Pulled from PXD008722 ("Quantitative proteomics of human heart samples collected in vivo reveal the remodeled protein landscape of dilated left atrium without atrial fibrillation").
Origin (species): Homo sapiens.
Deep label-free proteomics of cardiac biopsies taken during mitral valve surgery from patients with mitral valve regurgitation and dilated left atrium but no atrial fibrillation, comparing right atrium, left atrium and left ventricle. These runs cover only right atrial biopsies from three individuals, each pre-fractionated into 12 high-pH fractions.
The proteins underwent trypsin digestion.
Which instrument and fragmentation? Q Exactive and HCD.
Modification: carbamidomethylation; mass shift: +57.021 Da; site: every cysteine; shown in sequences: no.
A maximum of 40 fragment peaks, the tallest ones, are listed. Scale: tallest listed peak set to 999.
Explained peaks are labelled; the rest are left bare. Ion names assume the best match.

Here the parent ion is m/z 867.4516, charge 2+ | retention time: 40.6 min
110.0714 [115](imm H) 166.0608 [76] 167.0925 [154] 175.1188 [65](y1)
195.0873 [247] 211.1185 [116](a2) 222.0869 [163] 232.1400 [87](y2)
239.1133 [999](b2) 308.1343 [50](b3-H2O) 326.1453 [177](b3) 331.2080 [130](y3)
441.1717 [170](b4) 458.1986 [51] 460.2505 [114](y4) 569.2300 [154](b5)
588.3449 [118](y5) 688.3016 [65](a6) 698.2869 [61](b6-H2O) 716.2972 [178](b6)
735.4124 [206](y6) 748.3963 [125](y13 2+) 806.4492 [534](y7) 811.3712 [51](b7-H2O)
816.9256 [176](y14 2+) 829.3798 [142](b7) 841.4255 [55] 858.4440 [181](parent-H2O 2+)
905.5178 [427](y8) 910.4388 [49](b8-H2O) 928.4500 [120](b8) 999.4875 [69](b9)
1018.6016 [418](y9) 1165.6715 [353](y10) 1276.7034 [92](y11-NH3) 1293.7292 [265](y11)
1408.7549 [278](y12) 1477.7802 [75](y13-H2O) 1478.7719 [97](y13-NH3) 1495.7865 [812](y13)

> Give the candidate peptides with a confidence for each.
THSDQFLVAFKEVGR [0.99]

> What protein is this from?
ATP synthase F(1) complex subunit gamma, mitochondrial (ATP5F1C, P36542), residues 144 to 158.

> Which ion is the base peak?
For m/z 239.1133, the assignment is b2: the first 2 residues (TH), charge 1+.

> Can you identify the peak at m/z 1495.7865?
The ion observed at m/z 1495.7865 is y13. It represents the last 13 residues (SDQFLVAFKEVGR), charge 1+.

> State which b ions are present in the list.
b2, b3, b4, b5, b6, b7, b8 and b9.